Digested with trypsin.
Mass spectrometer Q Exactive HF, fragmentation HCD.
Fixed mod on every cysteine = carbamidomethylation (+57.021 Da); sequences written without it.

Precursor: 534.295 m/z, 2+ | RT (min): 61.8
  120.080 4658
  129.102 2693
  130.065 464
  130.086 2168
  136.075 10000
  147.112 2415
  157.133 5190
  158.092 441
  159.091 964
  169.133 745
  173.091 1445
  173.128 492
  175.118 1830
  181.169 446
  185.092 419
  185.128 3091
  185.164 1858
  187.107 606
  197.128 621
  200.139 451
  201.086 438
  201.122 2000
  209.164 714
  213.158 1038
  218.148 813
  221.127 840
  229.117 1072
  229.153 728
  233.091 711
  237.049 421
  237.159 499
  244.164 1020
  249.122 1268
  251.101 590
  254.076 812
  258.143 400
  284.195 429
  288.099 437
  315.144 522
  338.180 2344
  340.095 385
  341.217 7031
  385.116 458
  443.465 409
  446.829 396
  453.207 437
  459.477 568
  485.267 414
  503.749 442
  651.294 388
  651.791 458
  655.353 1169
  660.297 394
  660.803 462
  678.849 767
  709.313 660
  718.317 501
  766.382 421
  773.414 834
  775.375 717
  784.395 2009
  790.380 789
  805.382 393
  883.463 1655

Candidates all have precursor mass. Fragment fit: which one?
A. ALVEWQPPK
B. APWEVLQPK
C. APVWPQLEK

Answer: A (ALVEWQPPK). b and y ion matches: 8 for A, 2 for B and 1 for C.

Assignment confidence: 99%
Fragment matches:
m/z 129.102: y1-18
m/z 130.086: y1-17
m/z 147.112: y1
m/z 157.133: a2
m/z 159.091: immonium W
m/z 185.128: b2
m/z 244.164: y2
m/z 284.195: b3
m/z 341.217: y3
m/z 655.353: y5
m/z 766.382: y6-18
m/z 784.395: y6
m/z 883.463: y7